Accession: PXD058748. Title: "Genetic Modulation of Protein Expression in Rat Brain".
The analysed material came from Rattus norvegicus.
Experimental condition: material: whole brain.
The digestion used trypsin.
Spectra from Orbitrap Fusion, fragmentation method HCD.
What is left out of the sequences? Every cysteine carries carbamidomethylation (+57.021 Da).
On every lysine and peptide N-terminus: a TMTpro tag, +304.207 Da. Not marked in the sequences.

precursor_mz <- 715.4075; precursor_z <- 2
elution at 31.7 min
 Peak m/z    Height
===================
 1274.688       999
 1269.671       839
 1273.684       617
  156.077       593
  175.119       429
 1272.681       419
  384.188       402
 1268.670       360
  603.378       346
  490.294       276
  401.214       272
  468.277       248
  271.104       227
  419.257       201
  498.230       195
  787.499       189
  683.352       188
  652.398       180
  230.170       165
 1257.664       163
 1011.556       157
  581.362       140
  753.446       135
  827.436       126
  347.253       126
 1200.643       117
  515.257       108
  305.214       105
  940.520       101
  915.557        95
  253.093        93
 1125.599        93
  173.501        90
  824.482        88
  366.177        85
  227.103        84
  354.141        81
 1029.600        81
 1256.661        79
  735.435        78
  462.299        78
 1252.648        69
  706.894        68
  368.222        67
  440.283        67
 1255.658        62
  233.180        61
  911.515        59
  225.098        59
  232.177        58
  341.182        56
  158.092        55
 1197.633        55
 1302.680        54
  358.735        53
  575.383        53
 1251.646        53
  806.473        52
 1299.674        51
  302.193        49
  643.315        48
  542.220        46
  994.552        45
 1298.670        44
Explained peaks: 175.119 [y1], 401.214 [y3], 515.257 [y4], 643.315 [y5], 827.436 [y7], 940.520 [y8], 1011.556 [y9], 419.257 [b1], 490.294 [b2], 603.378 [b3], 787.499 [b5], 915.557 [b6], 1029.600 [b7], 158.092 [y1-NH3], 384.188 [y3-NH3], 498.230 [y4-NH3], 462.299 [a2], 575.383 [a3], 706.894 [prec-NH3 2+], 305.214 [whole tag]
Peptide call: NALLAQNPER (confident)
Modifications: only the fixed ones; Error: -0.4 ppm; Intensity explained: 32%; Bonds covered: 7 of 9; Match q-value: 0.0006; Precursor neutral mass: 1428.800 Da; Residues whose order the peaks leave open: L4-A5, P8-E9